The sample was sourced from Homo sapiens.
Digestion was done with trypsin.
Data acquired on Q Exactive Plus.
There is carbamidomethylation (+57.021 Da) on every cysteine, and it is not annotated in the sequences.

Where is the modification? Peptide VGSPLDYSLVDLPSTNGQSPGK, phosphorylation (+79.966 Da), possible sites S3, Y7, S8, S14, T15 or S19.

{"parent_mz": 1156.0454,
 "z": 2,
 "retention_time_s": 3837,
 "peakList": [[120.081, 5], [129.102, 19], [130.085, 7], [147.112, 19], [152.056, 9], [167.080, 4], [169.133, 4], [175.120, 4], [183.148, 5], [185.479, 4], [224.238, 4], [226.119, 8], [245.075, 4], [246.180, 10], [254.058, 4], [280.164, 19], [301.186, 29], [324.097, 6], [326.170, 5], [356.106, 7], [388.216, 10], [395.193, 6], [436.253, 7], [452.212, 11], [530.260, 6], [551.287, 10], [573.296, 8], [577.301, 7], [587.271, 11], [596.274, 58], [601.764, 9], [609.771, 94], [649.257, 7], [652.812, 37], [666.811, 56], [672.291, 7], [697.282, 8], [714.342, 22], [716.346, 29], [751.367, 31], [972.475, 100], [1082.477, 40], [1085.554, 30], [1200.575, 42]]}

The answer is S3, corresponding to VGS[+79.9663]PLDYSLVDLPSTNGQSPGK. Modification at S3 explains b3+ at 324.097 and b6+ at 649.257; modification at Y7 does not. Ion evidence (b3+ at 324.097 and b6+ at 649.257) fits S3, not S8. The observation of y10+ at 972.475, y11+ at 1085.554 and y12+ at 1200.575 is consistent with S3 and inconsistent with S14.

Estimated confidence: 0.98
Fragment ions:
a2+ 129.10
y1-NH3+ 130.09
y1+ 147.11
b3-H3PO4+ 226.12
y3+ 301.19
b3+ 324.10
int(PLD) 326.17
y4+ 388.22
b5-H3PO4+ 436.25
b6-H3PO4+ 551.29
y6+ 573.30
b6+ 649.26
b7-H3PO4+ 714.34
y10+ 972.48
y11+ 1085.55
y12+ 1200.58